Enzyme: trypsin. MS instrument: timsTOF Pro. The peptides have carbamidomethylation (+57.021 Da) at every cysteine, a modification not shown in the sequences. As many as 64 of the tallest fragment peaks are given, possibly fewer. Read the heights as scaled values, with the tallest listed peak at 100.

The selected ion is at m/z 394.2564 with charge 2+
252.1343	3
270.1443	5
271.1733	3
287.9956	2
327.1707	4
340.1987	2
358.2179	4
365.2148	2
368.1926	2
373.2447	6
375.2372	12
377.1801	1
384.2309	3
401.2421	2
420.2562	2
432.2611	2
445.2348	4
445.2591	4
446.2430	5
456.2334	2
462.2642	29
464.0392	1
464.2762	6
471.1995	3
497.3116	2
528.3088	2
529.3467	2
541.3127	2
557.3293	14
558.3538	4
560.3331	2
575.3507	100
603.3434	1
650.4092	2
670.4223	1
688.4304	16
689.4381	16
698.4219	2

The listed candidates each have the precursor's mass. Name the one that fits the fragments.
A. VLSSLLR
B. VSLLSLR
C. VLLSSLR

Pick C, VLLSSLR.

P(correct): 99%
Fragment ions: 375.2372 y3+; 462.2642 y4+; 575.3507 y5+; 688.4304 y6+; 271.1733 y2-NH3+; 445.2348 y4-NH3+; 670.4223 y6-H2O+; 401.2421 int LLSS